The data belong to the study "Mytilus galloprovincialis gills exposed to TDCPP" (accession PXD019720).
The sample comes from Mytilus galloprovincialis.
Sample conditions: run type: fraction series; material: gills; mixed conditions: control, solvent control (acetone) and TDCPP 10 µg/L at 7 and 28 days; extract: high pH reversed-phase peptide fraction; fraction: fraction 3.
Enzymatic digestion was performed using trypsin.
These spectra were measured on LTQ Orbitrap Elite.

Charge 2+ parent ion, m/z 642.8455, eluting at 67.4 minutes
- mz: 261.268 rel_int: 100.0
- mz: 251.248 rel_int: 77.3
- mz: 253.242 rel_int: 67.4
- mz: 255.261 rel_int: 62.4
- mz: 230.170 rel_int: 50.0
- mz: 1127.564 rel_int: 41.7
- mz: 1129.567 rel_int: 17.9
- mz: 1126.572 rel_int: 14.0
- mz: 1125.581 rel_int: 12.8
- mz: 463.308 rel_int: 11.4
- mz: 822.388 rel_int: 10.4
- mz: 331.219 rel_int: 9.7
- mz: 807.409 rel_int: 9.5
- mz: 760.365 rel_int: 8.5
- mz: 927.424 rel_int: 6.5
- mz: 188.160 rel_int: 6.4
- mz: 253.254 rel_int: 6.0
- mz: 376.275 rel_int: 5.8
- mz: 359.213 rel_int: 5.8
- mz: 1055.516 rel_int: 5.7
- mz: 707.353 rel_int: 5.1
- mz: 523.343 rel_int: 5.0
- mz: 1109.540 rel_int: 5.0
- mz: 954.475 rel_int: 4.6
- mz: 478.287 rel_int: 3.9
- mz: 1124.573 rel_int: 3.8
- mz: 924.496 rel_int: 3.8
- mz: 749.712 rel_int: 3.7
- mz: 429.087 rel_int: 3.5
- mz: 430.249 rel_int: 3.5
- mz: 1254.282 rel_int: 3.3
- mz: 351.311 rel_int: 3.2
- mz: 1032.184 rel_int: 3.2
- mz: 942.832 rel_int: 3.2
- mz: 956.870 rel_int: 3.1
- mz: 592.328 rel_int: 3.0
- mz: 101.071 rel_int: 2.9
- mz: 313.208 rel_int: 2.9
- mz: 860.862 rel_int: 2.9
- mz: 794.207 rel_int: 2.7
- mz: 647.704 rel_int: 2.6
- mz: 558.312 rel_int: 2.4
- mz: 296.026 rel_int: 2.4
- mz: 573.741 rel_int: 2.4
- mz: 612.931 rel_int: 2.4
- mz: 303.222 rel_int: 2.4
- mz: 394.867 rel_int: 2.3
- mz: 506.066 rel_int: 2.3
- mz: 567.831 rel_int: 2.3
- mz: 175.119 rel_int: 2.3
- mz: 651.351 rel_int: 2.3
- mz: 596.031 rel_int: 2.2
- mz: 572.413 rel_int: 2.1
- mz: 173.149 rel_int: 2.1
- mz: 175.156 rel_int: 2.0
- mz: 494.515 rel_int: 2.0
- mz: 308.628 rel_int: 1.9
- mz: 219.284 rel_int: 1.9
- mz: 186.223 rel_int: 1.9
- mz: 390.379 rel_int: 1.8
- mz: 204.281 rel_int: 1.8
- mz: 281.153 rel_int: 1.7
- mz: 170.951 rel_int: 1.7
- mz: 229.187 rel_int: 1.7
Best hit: [TMT6plex]-TFNDDSK[TMT6plex] (prob. 90%)
Elemental formula: C50[13C]8H91N11[15N]2O19 | Protein: Tensin (MGAL_10B015864, A0A8B6H8R7) | Residues: 646-652 | Observed mass: 1283.676 Da | Order taken from the database: none
Fragment annotation:
- mz: 261.268 rel_int: 100.0 ion: ?
- mz: 251.248 rel_int: 77.3 ion: ?
- mz: 253.242 rel_int: 67.4 ion: ?
- mz: 255.261 rel_int: 62.4 ion: ?
- mz: 230.170 rel_int: 50.0 ion: cleaved tag
- mz: 1127.564 rel_int: 41.7 ion: ?
- mz: 1129.567 rel_int: 17.9 ion: ?
- mz: 1126.572 rel_int: 14.0 ion: ?
- mz: 1125.581 rel_int: 12.8 ion: ?
- mz: 463.308 rel_int: 11.4 ion: y2
- mz: 822.388 rel_int: 10.4 ion: b5
- mz: 331.219 rel_int: 9.7 ion: b1
- mz: 807.409 rel_int: 9.5 ion: y5
- mz: 760.365 rel_int: 8.5 ion: ?
- mz: 927.424 rel_int: 6.5 ion: ?
- mz: 188.160 rel_int: 6.4 ion: ?
- mz: 253.254 rel_int: 6.0 ion: ?
- mz: 376.275 rel_int: 5.8 ion: y1
- mz: 359.213 rel_int: 5.8 ion: ?
- mz: 1055.516 rel_int: 5.7 ion: ?
- mz: 707.353 rel_int: 5.1 ion: b4
- mz: 523.343 rel_int: 5.0 ion: ?
- mz: 1109.540 rel_int: 5.0 ion: ?
- mz: 954.475 rel_int: 4.6 ion: y6
- mz: 478.287 rel_int: 3.9 ion: b2
- mz: 1124.573 rel_int: 3.8 ion: ?
- mz: 924.496 rel_int: 3.8 ion: ?
- mz: 749.712 rel_int: 3.7 ion: ?
- mz: 429.087 rel_int: 3.5 ion: ?
- mz: 430.249 rel_int: 3.5 ion: ?
- mz: 1254.282 rel_int: 3.3 ion: ?
- mz: 351.311 rel_int: 3.2 ion: ?
- mz: 1032.184 rel_int: 3.2 ion: ?
- mz: 942.832 rel_int: 3.2 ion: ?
- mz: 956.870 rel_int: 3.1 ion: ?
- mz: 592.328 rel_int: 3.0 ion: b3
- mz: 101.071 rel_int: 2.9 ion: ?
- mz: 313.208 rel_int: 2.9 ion: ?
- mz: 860.862 rel_int: 2.9 ion: ?
- mz: 794.207 rel_int: 2.7 ion: ?
- mz: 647.704 rel_int: 2.6 ion: ?
- mz: 558.312 rel_int: 2.4 ion: ?
- mz: 296.026 rel_int: 2.4 ion: ?
- mz: 573.741 rel_int: 2.4 ion: ?
- mz: 612.931 rel_int: 2.4 ion: ?
- mz: 303.222 rel_int: 2.4 ion: a1
- mz: 394.867 rel_int: 2.3 ion: ?
- mz: 506.066 rel_int: 2.3 ion: ?
- mz: 567.831 rel_int: 2.3 ion: ?
- mz: 175.119 rel_int: 2.3 ion: ?
- mz: 651.351 rel_int: 2.3 ion: ?
- mz: 596.031 rel_int: 2.2 ion: ?
- mz: 572.413 rel_int: 2.1 ion: ?
- mz: 173.149 rel_int: 2.1 ion: ?
- mz: 175.156 rel_int: 2.0 ion: ?
- mz: 494.515 rel_int: 2.0 ion: ?
- mz: 308.628 rel_int: 1.9 ion: ?
- mz: 219.284 rel_int: 1.9 ion: ?
- mz: 186.223 rel_int: 1.9 ion: ?
- mz: 390.379 rel_int: 1.8 ion: ?
- mz: 204.281 rel_int: 1.8 ion: ?
- mz: 281.153 rel_int: 1.7 ion: ?
- mz: 170.951 rel_int: 1.7 ion: ?
- mz: 229.187 rel_int: 1.7 ion: ?